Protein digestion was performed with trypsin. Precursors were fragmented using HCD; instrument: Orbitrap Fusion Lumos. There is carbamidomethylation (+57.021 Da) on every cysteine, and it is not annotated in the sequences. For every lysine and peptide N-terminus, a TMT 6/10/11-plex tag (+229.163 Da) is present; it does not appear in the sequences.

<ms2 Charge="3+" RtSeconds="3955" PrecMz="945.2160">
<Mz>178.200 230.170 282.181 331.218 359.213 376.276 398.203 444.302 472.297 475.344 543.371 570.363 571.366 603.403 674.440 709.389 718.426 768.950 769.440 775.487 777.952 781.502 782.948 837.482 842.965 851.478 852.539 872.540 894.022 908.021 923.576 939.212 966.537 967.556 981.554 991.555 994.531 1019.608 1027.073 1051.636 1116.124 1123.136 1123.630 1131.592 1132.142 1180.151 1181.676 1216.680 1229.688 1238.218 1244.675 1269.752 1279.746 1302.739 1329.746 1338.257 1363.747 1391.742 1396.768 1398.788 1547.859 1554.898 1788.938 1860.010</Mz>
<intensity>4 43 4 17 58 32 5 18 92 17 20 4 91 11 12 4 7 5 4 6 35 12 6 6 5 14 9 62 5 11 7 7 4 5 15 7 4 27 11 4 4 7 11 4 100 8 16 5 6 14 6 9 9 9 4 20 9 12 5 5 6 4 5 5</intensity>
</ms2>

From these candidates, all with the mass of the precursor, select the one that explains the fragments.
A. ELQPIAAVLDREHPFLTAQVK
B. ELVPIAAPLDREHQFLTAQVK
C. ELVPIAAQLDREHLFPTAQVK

Selected: C, ELVPIAAQLDREHLFPTAQVK. In terms of matched b and y ions, the counts are 21 for A, 19 for B and 32 for C.

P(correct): 99%
Fragment assignments:
376.276 → y1
475.344 → y2
603.403 → y3
674.440 → y4
775.487 → y5
872.540 → y6
1019.608 → y7
1269.752 → y9
1398.788 → y10
1554.898 → y11
777.952 → y11(2+)
991.555 → y15(2+)
1027.073 → y16(2+)
1132.142 → y18(2+)
1181.676 → y19(2+)
1238.218 → y20(2+)
359.213 → b1
472.297 → b2
571.366 → b3
781.502 → b5
852.539 → b6
923.576 → b7
1051.636 → b8
1279.746 → b10
718.426 → b11(2+)
782.948 → b12(2+)
851.478 → b13(2+)
908.021 → b14(2+)
981.554 → b15(2+)
1116.124 → b18(2+)
1180.151 → b19(2+)
1229.688 → b20(2+)
768.950 → y11-H2O(2+)
769.440 → y11-NH3(2+)
1123.136 → y18-H2O(2+)
1123.630 → y18-NH3(2+)
1547.859 → b12-NH3
842.965 → b13-NH3(2+)
331.218 → a1
444.302 → a2
543.371 → a3
939.212 → precursor-H2O(3+)
282.181 → PIA internal
398.203 → PTAQ internal
230.170 → intact tag